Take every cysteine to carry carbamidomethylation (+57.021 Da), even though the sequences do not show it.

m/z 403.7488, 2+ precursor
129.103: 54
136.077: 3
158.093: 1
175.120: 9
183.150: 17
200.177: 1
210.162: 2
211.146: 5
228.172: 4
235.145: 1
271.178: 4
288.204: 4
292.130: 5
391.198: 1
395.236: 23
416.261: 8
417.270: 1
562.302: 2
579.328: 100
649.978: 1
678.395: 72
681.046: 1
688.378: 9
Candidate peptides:
- KVYQIR (99%)
Formula: C37H63N11O9
Explained intensity: 74%
Backbone bonds with an ion: 5 of 5
Organism: Homo sapiens
Neutral mass: 805.483 Da
Residues whose order the peaks leave open: none
Fragment matches:
- imm(Y), 136.077
- y1-NH3, 158.093
- y1, 175.120
- a2, 200.177
- b2-H2O, 210.162
- b2-NH3, 211.146
- b2, 228.172
- y2-NH3, 271.178
- y2, 288.204
- internal-YQ, 292.130
- internal-VYQ, 391.198
- prec-NH3^2+, 395.236
- y3, 416.261
- y4-NH3, 562.302
- y4, 579.328
- y5, 678.395

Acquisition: Organism of origin: Homo sapiens. The peptides result from digestion with trypsin. How were the ions fragmented? By HCD.